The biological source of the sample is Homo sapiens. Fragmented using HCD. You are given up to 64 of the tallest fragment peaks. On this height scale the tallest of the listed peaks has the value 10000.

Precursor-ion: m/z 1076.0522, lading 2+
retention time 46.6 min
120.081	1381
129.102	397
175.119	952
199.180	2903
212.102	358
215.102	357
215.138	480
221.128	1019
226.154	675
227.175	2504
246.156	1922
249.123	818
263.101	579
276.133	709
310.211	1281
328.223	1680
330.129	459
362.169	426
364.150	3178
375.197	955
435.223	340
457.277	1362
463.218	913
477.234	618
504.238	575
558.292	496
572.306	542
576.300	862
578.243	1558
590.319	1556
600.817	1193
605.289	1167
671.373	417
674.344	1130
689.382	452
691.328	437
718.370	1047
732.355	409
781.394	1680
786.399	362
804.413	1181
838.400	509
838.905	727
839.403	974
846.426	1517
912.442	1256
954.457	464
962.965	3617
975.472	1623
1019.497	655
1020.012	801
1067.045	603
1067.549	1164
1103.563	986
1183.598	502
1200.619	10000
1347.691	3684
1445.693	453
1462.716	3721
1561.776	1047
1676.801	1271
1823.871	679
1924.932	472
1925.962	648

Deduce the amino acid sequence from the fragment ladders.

Precursor m/z 1076.0522, charge 2+, neutral mass 2150.090 Da.

y ladder as read from the C-terminus, with water plus a proton (19.018) as the base:
y1 175.119: +156.101 = R
y2 246.156: +71.037 = A
y3 375.197: +129.041 = E
y4 504.238: +129.041 = E
y5 605.289: +101.051 = T
y6 718.370: +113.081 = L/I
y7 846.426: +128.056 = Q
y8 975.472: +129.046 = E
y9 1103.563: +128.091 = K
y10 1200.619: +97.056 = P
y11 1347.691: +147.072 = F
y12 1462.716: +115.025 = D
y13 1561.776: +99.060 = V
y14 1676.801: +115.025 = D
y15 1823.871: +147.070 = F
y16 1924.932: +101.061 = T
From the last y ion up to MH+: 226.17 = possibly L/I + L/I

The b series is read from the N-terminus and starts from a proton (1.007):
b2 227.175: +226.168 = possibly L/I + L/I
b3 328.223: +101.048 = T
b5 590.319: +262.096 = possibly D + F, or M + M
b6 689.382: +99.063 = V
b7 804.413: +115.031 = D

Result: [226.168]TFDVDFPKEQLTEEAR, incomplete where a mass is shown. Read L as L or I.

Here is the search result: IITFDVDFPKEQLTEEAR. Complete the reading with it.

II weighs 226.168, for the gap of 226.168.
Its calculated mass is 2150.090 Da, and the precursor gives 2150.090.

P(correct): 99%
Annotated peaks:
1200.619: y10
1462.716: y12
1347.691: y11
962.965: y16++
364.150: TFD internal
199.180: a2
227.175: b2
246.156: y2
328.223: b3
781.394: y13++
975.472: y8
590.319: b5
846.426: y7
120.081: F immonium
457.277: b4-H2O
310.211: b3-H2O
1676.801: y14
912.442: y15++
600.817: y10++
804.413: b7
605.289: y5
1067.549: precursor-NH3++
674.344: y11++
718.370: y6
1561.776: y13
221.128: TF-CO internal
1103.563: y9
839.403: y14++ 13C
375.197: y3
175.119: y1
463.218: TFDV internal
249.123: TF internal
838.905: y14++
1823.871: y15
226.154: PK internal
1019.497: y17++
477.234: ITFD internal
1067.045: precursor-H2O++
263.101: FD internal
504.238: y4
572.306: b5-H2O
1183.598: y10-NH3
215.138: IT internal
1924.932: y16
954.457: y16-NH3++
330.129: DVD internal
1445.693: y12-NH3
689.382: b6
362.169: FDV internal
671.373: b6-H2O
786.399: b7-H2O
215.102: DV internal